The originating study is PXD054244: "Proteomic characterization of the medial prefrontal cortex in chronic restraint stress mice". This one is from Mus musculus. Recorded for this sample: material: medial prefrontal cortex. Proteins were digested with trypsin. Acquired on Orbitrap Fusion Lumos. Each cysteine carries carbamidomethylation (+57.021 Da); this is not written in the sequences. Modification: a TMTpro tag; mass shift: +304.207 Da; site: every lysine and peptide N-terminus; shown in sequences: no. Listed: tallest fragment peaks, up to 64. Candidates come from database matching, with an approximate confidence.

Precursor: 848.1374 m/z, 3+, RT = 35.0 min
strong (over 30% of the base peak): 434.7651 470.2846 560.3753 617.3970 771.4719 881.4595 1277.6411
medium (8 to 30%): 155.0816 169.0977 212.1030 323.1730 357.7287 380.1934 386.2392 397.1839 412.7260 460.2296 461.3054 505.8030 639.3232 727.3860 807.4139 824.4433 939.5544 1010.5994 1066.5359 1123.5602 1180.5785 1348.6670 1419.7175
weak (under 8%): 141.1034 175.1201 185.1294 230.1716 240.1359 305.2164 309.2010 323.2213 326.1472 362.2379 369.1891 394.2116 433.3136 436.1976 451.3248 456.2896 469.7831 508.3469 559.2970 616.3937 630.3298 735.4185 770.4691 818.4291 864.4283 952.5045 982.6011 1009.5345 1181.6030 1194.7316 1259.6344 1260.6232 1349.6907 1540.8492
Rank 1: GVVGPGPAAIAAPGGGGAGPPAVGGGGGR
Confidence: 0.99
Not ruled out: none
Mods: only the fixed ones | Monoisotopic mass: 2541.3737 Da | Explained intensity: 74% | Cleavages seen: 22 of 28 | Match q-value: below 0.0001 | Source protein: Oxysterol-binding protein 1 (Osbp, Q3B7Z2) | Protein positions: 8-36 | Species: Mus musculus | Precursor neutral mass: 2541.390 Da | Order taken from the database: P5-G6, P7-A8
Assigned peaks: 141.1034 PA-CO internal, 155.0816 GP internal, 169.0977 PA internal, 175.1201 y1, 185.1294 AI internal, 212.1030 GPG internal, 240.1359 PAA internal, 305.2164 whole tag, 323.1730 PGPA internal, 326.1472 PGGGG internal, 362.2379 b1, 394.2116 PGPAA internal, 397.1839 PGGGGA internal, 412.7260 y10 2+, 433.3136 a2, 460.2296 y6, 461.3054 b2, 559.2970 y7, 560.3753 b3, 617.3970 b4, 630.3298 y8, 639.3232 y17 2+, 727.3860 y9, 771.4719 b6, 807.4139 y10-NH3, 824.4433 y10, 864.4283 y11-NH3, 881.4595 y11, 939.5544 b8, 952.5045 y12, 982.6011 a9, 1009.5345 y13, 1010.5994 b9, 1066.5359 y14, 1123.5602 y15, 1180.5785 y16, 1194.7316 b11, 1260.6232 y17-NH3, 1277.6411 y17, 1348.6670 y18, 1419.7175 y19